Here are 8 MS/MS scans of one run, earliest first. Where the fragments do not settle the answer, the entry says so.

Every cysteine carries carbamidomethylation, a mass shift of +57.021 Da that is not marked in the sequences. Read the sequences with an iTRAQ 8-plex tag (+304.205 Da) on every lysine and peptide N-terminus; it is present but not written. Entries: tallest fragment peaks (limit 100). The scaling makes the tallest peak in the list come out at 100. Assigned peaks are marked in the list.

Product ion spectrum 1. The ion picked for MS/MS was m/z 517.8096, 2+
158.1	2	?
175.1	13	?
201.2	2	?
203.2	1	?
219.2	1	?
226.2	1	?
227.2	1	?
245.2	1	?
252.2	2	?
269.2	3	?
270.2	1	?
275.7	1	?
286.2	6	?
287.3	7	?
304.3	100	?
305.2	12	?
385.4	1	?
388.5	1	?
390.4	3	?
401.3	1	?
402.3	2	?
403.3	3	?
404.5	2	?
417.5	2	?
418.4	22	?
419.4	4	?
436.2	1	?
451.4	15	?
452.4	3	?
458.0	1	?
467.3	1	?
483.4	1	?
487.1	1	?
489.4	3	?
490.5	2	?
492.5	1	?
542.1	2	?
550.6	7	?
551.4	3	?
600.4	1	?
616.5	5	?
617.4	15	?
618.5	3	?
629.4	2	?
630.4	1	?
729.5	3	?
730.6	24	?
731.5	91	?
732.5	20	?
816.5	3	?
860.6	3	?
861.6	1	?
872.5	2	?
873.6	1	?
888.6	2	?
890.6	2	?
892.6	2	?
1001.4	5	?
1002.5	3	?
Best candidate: no peptide assigned
Observed mass: 1033.605 Da

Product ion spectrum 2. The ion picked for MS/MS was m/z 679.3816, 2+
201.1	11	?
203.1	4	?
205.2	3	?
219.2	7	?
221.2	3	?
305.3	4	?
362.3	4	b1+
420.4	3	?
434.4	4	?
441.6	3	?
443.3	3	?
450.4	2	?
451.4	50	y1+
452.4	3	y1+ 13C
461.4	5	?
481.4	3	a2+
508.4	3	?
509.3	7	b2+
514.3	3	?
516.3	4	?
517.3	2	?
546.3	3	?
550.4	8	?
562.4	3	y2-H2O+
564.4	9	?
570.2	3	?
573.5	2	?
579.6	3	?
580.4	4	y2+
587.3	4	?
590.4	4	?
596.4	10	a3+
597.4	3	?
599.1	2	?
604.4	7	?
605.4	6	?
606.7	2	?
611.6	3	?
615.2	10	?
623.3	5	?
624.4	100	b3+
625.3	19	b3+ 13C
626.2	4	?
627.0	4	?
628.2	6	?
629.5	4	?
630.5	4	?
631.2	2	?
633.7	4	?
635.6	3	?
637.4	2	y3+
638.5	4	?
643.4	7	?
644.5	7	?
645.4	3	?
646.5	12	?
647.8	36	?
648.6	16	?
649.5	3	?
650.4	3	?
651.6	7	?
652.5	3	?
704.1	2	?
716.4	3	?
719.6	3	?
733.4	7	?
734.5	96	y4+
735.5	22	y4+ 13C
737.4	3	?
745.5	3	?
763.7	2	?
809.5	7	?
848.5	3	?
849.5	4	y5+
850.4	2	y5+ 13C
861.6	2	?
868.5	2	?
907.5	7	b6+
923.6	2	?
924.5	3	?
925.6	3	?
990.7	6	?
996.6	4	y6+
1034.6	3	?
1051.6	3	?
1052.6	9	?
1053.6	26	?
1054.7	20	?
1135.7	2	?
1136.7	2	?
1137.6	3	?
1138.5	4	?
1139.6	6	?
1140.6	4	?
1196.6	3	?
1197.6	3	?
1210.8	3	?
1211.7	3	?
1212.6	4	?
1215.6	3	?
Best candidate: GFDPGEK (prob. 0.90)
Share of listed intensity explained: 45%
Cleavages seen: 6 of 6
Observed mass: 1356.749 Da

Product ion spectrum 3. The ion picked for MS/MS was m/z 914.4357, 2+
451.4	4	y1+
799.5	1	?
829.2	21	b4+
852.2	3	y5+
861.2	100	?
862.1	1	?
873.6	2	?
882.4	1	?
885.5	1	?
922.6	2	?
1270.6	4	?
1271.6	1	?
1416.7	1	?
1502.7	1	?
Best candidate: M[+15.9949]GCCM[+15.9949]NISSK (prob. 0.70)
Observed mass: 1826.857 Da

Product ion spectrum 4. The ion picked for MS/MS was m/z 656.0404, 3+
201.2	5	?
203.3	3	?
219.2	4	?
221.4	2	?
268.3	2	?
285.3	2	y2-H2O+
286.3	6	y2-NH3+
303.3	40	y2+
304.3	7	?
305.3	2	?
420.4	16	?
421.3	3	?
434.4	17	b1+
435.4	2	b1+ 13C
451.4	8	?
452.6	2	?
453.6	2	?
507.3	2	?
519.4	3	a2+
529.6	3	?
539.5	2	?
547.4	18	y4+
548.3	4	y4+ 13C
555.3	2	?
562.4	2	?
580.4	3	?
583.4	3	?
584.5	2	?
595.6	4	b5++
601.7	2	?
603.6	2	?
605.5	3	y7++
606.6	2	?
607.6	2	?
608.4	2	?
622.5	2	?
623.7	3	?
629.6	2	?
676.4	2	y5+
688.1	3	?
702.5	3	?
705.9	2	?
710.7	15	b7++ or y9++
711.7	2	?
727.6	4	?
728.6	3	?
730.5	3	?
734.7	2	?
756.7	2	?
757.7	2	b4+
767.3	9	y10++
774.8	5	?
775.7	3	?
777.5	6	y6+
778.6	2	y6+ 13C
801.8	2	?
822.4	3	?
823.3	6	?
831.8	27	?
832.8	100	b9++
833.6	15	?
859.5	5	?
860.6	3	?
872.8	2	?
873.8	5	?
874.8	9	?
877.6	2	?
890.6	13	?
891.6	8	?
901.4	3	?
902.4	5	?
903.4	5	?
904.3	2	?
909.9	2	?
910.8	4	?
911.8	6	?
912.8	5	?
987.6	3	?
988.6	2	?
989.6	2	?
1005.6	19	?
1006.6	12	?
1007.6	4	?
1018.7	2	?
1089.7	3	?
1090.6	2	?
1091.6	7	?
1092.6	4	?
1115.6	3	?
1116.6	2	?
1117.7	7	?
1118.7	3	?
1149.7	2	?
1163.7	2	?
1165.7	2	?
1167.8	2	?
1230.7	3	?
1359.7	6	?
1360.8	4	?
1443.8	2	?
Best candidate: ELPLKTEEDQR (prob. 0.90)
Share of listed intensity explained: 40%
Cleavages seen: 6 of 10
Observed mass: 1965.099 Da

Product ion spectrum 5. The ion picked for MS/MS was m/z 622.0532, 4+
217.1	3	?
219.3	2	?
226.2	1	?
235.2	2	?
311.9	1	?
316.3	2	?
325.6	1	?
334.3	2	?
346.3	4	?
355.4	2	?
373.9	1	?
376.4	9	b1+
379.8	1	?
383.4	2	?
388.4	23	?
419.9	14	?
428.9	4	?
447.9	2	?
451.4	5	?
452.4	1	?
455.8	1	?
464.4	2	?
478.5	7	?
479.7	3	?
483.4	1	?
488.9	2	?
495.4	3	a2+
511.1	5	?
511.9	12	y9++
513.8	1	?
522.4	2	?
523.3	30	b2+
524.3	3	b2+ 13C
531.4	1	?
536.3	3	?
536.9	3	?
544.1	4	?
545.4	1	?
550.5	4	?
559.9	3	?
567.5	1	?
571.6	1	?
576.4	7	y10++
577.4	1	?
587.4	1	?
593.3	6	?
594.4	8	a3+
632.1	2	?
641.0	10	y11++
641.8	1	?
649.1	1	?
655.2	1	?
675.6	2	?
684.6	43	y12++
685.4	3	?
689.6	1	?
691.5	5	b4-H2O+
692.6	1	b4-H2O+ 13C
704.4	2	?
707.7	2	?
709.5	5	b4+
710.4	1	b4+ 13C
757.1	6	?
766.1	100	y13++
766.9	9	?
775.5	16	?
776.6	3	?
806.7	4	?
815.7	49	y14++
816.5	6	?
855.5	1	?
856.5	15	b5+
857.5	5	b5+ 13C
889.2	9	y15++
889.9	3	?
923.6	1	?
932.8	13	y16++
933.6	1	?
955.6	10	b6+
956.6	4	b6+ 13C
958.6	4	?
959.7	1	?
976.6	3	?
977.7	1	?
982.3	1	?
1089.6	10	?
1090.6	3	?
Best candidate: AFVSM[+15.9949]VYSEEGAEDRTFAR (prob. 0.99)
Share of listed intensity explained: 61%
Cleavages seen: 10 of 18
Observed mass: 2484.184 Da

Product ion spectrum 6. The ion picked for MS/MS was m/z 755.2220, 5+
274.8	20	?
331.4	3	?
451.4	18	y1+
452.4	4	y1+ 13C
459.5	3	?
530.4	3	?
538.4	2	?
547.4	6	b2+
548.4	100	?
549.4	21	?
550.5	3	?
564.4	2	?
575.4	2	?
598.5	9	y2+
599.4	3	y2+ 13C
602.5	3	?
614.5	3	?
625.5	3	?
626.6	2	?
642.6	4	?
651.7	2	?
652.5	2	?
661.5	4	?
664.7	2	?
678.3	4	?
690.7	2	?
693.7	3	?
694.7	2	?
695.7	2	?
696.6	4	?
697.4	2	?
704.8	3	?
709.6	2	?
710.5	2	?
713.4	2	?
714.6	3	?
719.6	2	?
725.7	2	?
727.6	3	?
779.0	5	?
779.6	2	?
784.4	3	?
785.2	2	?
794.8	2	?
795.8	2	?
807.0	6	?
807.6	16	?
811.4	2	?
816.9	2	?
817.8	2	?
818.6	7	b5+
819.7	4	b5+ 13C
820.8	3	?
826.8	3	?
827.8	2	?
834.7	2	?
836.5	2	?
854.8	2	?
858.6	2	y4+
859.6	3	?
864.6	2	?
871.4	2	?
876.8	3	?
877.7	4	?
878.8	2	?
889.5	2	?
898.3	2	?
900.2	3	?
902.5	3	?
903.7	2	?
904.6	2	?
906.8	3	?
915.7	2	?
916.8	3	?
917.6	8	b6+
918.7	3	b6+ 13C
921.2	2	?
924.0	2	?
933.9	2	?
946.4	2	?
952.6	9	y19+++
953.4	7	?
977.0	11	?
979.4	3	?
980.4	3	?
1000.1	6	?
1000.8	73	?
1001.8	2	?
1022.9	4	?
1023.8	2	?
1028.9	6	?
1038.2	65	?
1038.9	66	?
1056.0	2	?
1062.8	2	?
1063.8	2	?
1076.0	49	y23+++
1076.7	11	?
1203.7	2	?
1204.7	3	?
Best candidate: LEAEAVPEVSEKYEISSVPTFLFFK (prob. 0.70)
Observed mass: 3771.074 Da

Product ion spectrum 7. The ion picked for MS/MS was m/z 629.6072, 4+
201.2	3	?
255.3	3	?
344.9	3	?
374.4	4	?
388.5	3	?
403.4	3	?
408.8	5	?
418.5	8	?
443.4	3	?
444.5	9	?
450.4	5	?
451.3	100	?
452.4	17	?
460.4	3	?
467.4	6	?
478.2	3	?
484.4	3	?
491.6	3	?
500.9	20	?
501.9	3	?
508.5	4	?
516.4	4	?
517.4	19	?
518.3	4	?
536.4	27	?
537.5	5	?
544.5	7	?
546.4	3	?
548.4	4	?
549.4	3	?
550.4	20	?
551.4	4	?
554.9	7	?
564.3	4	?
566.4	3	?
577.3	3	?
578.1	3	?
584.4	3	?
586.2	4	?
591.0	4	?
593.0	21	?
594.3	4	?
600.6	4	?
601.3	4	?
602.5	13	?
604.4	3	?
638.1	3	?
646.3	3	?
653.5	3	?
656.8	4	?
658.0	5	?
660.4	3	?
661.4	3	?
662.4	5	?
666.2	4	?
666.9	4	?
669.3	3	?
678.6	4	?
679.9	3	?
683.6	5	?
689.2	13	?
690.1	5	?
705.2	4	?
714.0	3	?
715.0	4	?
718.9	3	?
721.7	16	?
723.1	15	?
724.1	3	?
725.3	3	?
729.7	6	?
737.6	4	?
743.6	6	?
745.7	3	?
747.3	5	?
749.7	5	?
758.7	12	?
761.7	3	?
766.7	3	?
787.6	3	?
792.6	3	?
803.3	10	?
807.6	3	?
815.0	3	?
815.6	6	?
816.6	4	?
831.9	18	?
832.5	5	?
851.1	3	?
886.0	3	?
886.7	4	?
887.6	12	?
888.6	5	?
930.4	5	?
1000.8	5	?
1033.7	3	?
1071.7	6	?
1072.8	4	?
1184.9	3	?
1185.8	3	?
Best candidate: no peptide assigned
Observed mass: 2514.400 Da

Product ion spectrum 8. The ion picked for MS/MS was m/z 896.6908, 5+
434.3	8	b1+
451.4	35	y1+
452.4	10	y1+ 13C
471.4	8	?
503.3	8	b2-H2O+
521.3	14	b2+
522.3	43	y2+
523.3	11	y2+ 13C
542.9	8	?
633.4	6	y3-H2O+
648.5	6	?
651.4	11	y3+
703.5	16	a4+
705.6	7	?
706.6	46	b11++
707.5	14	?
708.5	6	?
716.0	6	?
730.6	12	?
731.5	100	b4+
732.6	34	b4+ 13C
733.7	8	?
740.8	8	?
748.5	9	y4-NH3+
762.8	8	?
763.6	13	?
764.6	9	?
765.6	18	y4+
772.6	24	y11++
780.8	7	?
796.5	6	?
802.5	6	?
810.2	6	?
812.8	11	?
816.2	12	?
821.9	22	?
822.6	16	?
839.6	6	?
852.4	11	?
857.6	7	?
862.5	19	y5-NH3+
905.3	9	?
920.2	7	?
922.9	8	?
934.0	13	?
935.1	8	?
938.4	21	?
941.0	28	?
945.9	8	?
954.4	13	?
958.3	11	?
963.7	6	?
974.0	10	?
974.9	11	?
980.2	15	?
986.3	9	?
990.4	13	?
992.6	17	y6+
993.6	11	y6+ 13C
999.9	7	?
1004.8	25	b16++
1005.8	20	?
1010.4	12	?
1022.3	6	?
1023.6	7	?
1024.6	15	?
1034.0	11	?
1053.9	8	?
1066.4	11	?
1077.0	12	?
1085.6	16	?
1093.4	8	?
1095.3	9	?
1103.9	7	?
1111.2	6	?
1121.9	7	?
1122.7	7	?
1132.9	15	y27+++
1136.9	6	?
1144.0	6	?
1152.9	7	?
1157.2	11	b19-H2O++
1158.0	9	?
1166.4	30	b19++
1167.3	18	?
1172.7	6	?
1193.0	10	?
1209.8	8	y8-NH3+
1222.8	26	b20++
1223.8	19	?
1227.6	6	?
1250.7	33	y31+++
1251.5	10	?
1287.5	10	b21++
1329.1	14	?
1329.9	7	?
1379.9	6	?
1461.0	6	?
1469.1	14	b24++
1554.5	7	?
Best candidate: ESPLPGQANNVLVLDRPLLIETYVGLM[+15.9949]SFINNEAK (prob. 0.99)
Share of listed intensity explained: 46%
Cleavages seen: 15 of 34
Observed mass: 4478.418 Da

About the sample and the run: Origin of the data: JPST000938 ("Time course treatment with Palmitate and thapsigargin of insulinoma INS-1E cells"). The sample was sourced from Rattus rattus. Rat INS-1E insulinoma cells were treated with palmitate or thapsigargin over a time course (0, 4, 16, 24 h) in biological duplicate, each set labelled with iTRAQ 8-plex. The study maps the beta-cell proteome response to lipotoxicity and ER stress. Enzymatic digestion was performed using trypsin. Which instrument and fragmentation? LTQ Orbitrap Velos and CID. MS2 resolution: low (0.5 m/z tolerance).